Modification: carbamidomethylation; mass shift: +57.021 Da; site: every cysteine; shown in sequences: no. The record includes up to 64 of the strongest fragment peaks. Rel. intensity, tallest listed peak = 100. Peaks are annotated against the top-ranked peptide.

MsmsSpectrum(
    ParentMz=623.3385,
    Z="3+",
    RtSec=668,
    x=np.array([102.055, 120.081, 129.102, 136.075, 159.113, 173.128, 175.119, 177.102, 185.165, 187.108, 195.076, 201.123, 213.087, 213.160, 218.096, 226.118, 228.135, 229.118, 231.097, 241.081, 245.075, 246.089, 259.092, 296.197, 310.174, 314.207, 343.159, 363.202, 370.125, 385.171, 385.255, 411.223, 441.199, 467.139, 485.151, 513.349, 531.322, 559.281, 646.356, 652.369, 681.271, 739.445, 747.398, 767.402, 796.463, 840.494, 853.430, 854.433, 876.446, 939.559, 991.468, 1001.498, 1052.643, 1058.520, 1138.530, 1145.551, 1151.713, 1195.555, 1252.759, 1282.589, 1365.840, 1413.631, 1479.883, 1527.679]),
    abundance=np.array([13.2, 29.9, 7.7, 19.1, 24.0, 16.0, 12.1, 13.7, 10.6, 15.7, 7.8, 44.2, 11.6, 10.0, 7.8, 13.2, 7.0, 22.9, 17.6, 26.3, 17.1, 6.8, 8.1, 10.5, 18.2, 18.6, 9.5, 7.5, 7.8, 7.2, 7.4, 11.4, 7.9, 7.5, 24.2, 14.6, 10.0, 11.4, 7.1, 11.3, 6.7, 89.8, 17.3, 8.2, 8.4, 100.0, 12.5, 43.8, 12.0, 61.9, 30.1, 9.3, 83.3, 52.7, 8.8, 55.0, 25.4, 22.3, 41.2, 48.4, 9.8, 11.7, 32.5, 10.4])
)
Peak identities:
| m/z | ion |
|---|---|
| 102.055 | a1+ |
| 173.128 | internal-TV-CO |
| 175.119 | y1+ |
| 185.165 | internal-VL-CO |
| 201.123 | internal-TV |
| 213.160 | internal-VL |
| 229.118 | internal-DI |
| 231.097 | a2+ |
| 241.081 | b2-H2O+ |
| 245.075 | internal-ED |
| 259.092 | b2+ |
| 296.197 | internal-ITV-H2O |
| 314.207 | internal-ITV |
| 370.125 | b3-H2O+ |
| 385.255 | y3+ |
| 485.151 | b4-H2O+ |
| 513.349 | y4+ |
| 739.445 | y6+ |
| 840.494 | y7+ |
| 939.559 | y8+ |
| 1052.643 | y9+ |
| 1151.713 | y10+ |
| 1252.759 | y11+ |
| 1365.840 | y12+ |
Proposed peptide: EEEDITVLVTPEKPLR, probability 99%
Chemical formula: C82H138N20O29; Theoretical neutral mass: 1866.9939 Da; Observed mass: 1866.994 Da; Order not shown by the fragments: E3-D4, P11-E12, P14-L15

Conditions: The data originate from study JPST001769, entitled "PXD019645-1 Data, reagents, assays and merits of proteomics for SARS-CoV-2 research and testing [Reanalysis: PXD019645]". Proteins were digested with trypsin. What were the spectra measured on? Orbitrap Fusion Lumos.